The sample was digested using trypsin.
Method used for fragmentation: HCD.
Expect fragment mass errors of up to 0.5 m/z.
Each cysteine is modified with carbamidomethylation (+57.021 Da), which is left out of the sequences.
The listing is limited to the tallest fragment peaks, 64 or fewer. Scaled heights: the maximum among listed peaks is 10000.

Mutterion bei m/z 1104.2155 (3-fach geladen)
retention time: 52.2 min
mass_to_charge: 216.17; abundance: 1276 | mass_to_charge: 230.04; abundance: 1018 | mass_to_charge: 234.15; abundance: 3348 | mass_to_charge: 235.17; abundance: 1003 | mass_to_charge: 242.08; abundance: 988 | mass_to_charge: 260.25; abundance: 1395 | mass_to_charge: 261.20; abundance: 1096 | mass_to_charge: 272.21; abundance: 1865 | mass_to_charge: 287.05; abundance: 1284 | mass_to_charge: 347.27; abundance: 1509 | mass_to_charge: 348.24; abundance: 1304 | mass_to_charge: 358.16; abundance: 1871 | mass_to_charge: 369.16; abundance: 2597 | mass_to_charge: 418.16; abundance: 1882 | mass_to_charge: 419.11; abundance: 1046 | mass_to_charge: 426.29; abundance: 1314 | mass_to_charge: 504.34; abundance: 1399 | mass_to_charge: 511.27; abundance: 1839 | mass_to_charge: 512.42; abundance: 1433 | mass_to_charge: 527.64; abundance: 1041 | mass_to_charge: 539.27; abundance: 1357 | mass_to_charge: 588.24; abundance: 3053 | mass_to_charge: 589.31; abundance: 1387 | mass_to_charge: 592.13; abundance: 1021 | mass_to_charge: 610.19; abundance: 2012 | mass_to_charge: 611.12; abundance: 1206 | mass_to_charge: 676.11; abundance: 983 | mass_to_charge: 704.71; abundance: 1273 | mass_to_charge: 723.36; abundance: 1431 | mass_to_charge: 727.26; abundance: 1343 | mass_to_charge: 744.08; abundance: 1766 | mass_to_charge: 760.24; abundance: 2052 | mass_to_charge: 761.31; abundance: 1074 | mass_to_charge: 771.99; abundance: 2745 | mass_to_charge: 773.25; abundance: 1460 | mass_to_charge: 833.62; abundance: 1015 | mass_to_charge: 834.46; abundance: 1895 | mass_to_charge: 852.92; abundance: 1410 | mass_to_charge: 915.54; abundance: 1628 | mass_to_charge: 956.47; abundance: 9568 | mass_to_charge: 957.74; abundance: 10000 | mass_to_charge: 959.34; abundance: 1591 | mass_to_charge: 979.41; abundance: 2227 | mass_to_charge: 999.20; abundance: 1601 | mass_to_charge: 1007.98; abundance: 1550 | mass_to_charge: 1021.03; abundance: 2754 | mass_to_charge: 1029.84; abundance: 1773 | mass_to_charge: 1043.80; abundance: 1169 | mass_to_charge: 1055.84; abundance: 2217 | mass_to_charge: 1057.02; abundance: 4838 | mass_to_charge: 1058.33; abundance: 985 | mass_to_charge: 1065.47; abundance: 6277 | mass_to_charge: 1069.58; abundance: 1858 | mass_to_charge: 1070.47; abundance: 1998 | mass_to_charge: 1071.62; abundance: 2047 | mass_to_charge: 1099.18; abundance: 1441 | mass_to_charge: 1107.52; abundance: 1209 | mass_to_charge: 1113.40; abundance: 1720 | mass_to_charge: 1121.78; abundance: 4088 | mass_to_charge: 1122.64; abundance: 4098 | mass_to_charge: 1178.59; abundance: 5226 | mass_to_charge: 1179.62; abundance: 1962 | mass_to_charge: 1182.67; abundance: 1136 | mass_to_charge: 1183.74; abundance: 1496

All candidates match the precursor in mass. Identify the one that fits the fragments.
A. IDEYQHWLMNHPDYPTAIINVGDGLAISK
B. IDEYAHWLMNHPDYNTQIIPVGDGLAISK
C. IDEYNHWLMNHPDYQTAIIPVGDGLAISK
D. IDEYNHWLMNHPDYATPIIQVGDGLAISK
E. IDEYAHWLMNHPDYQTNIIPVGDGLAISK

IDEYNHWLMNHPDYQTAIIPVGDGLAISK (C). Counting the matched b and y ions gives 8 for A, 12 for B, 17 for C, 10 for D and 14 for E.

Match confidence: very strong
Ion assignments: 234.15 [y2] | 347.27 [y3] | 418.16 [y4] | 588.24 [y6] | 760.24 [y8] | 956.47 [y10] | 1069.58 [y11] | 1182.67 [y12] | 358.16 [b3] | 727.26 [b11(2+)] | 833.62 [b13(2+)] | 1029.84 [b16(2+)] | 1121.78 [b18(2+)] | 589.31 [y6+i] | 761.31 [y8+i]